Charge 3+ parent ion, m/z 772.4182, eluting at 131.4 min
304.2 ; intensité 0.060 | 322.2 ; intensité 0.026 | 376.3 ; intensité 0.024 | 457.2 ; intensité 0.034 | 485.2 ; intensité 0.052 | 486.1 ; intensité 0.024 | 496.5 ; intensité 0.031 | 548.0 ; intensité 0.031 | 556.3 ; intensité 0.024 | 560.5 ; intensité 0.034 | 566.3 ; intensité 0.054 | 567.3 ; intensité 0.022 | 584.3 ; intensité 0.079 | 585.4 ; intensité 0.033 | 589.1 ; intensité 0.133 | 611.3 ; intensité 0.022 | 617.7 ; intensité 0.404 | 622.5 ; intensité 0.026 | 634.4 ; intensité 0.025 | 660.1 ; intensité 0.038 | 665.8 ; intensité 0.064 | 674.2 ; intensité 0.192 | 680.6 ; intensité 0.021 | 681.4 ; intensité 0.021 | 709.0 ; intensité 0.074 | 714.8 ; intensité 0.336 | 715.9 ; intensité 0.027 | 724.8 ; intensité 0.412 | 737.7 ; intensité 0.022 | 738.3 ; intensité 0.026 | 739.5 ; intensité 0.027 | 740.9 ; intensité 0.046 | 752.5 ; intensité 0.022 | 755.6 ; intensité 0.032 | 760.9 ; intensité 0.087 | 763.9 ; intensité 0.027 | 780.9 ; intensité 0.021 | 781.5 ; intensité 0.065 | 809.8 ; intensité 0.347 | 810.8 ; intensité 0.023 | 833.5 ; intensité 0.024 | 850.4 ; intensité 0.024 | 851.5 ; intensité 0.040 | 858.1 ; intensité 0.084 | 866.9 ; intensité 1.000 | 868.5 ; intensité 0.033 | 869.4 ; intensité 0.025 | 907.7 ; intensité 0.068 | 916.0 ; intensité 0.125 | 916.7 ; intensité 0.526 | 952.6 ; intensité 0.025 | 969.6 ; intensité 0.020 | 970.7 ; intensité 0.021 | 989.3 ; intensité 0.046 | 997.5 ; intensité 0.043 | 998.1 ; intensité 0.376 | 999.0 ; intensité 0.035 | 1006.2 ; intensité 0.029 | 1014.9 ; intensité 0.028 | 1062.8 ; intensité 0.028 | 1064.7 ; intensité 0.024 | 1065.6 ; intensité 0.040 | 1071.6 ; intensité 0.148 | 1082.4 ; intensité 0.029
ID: SSFYVNGLTLGGQK(tmt)C(cam)SVIR 0.99
Elemental formula: C99[13C]4H168N27[15N]O30S
Error: +0.9 ppm
Stretches of unproven order: G7-L8, G12-K14, C15-R19
Annotation:
- 322.2: b3
- 566.3: b5-H2O
- 567.3: b5-H2O M+1
- 584.3: b5
- 585.4: b5 M+1
- 589.1: y8++
- 617.7: y9++
- 634.4: y5
- 674.2: y10++
- 714.8: y17+++
- 724.8: y11++
- 738.3: b7-NH3
- 809.8: y13++
- 850.4: b8-H2O
- 866.9: y14++
- 868.5: b8
- 916.0: y15++
- 969.6: b9
- 1071.6: y17++ or b18++

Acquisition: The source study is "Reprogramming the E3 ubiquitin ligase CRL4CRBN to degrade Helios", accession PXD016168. The sample was prepared from Homo sapiens. Sample conditions: run type: fraction series; strain: Jurkat; material: cells; health: T-cell acute lymphoblastic leukemia cell line; time: 4 hours; tmt channels: vehicle (DMSO) x3, ALV1 1 µM, ALV2 1 µM; fraction: 13. Proteins were subjected to digestion with trypsin. Instrument: Orbitrap Fusion Lumos; fragmentation: CID. Low-resolution MS/MS; allow 0.5 m/z on fragment masses.